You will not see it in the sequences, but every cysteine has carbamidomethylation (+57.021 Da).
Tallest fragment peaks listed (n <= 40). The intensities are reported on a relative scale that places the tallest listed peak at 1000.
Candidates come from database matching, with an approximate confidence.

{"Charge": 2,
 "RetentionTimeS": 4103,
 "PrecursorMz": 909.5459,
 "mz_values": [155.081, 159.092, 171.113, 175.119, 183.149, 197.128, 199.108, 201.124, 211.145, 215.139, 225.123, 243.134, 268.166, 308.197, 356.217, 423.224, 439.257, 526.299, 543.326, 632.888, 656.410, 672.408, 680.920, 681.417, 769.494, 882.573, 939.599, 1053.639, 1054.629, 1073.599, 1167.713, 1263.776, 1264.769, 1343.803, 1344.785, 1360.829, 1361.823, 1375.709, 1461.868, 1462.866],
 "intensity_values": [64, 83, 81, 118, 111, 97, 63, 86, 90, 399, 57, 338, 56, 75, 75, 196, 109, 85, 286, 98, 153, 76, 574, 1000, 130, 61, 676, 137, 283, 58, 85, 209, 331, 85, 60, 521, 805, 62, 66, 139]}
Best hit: ELITPPLN[+0.9840]GLILPGITR
Probability: 0.98
Molecular formula: C84H144N20O24 | Monoisotopic mass: 1817.0662 Da | Bonds covered: 12 of 16 | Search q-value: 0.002
Ion assignments: [(155.081, "int. PG"), (171.113, "int. GL"), (175.119, "y1"), (183.149, "int. PL-CO"), (199.108, "int. TP"), (211.145, "int. PL"), (215.139, "a2"), (225.123, "b2-H2O"), (243.134, "b2"), (268.166, "int. LPG"), (308.197, "int. PPL"), (356.217, "b3"), (423.224, "int. PPLN[+0.9840]"), (439.257, "b4-H2O"), (526.299, "y5-NH3"), (543.326, "y5"), (632.888, "y12²⁺"), (656.410, "y6"), (672.408, "y13-H2O²⁺"), (681.417, "y13²⁺"), (769.494, "y7"), (882.573, "y8"), (939.599, "y9"), (1054.629, "y10"), (1167.713, "y11"), (1264.769, "y12"), (1343.803, "y13-H2O"), (1344.785, "y13-NH3"), (1361.823, "y13"), (1462.866, "y14")]

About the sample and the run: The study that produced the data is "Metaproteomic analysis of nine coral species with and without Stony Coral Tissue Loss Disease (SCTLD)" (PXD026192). Experimental condition: organism: Meandrina meandrites; material: coral nubbin (tissue with skeleton). Digest: trypsin. Source instrument: Orbitrap Fusion Lumos.